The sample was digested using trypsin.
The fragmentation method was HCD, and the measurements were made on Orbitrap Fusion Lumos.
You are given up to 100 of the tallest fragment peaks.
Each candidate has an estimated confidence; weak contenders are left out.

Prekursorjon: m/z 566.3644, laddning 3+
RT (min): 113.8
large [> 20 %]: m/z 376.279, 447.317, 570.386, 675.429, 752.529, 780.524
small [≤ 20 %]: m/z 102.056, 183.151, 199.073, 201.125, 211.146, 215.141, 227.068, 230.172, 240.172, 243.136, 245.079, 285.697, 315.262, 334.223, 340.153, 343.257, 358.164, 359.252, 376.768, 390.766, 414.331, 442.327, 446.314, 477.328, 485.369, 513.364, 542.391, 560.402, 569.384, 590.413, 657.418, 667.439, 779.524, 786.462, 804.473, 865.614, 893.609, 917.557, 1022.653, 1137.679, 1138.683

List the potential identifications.
(+229.16)-IVAGPILEDLAK(+229.16) (confident, 99%)

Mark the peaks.
- y1, 376.28
- y2, 447.32
- y3, 560.40
- y4, 675.43
- y5, 804.47
- y6, 917.56
- b1, 343.26
- b2, 442.33
- b3, 513.36
- b4, 570.39
- b5, 667.44
- b6, 780.52
- b7, 893.61
- b8, 1022.65
- b9, 1137.68
- y1-NH3, 359.25
- y3-H2O, 542.39
- y4-H2O, 657.42
- y5-H2O, 786.46
- a1, 315.26
- a2, 414.33
- a3, 485.37
- a6, 752.53
- a7, 865.61
- PI-CO internal, 183.15
- PI internal, 211.15
- LE-CO internal, 215.14
- ED-H2O internal, 227.07
- LE internal, 243.14
- ED internal, 245.08
- LED-H2O internal, 340.15
- LED internal, 358.16
- Imm-E, 102.06
- whole tag, 230.17
- b9+i, 1138.68